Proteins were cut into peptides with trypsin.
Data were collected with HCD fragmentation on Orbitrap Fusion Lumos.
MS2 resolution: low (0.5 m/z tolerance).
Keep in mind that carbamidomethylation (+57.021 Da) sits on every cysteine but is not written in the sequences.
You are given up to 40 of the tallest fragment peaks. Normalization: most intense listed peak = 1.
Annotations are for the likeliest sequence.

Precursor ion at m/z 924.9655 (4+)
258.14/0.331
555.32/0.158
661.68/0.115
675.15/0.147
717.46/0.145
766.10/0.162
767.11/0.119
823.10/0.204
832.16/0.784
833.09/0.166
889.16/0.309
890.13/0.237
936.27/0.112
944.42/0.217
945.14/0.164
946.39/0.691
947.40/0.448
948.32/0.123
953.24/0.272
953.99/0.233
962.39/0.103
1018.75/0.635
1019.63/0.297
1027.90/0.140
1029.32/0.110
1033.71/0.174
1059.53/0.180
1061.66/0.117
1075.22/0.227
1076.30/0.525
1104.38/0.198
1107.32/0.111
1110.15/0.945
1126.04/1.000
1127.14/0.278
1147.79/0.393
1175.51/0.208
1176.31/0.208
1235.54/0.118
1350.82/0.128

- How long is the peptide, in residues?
  Peptide length = 31 residues.

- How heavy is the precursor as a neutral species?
  The expression (m/z − 1.00728) × 4 evaluates to 3695.833 Da.

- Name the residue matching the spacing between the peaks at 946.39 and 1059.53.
  The gap comes to 113.14. The residue that fits is leucine or isoleucine (L/I), residue mass 113.08.

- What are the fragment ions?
  258.14 b3 | 675.15 b12 2+ | 717.46 y5-H2O or y17 3+ | 889.16 y14 2+ | 946.39 y7 | 947.40 y7 iso1 | 953.24 y15 2+ | 1018.75 y16 2+ | 1059.53 y8 | 1075.22 y17 2+ | 1076.30 y26 3+ | 1107.32 b10 | 1110.15 b20 2+ | 1126.04 y18 2+ | 1175.51 y19 2+ | 1235.54 b11 | 1350.82 y10

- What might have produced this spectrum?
  AGELTEEDFDKIVTIMQNPSQYKIPNWFLNR [almost certain, 99%]

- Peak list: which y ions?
  y7, y8, y10, y14, y15, y16, y17, y18, y19 and y26.

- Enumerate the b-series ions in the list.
  b3, b10, b11, b12 and b20.

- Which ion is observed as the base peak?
  The ion y18 2+ accounts for m/z 1126.04: the last 18 residues (TIMQNPSQYKIPNWFLNR), charge 2+.

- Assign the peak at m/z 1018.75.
  m/z 1018.75 is identified as y16 2+, representing the last 16 residues (MQNPSQYKIPNWFLNR), charge 2+.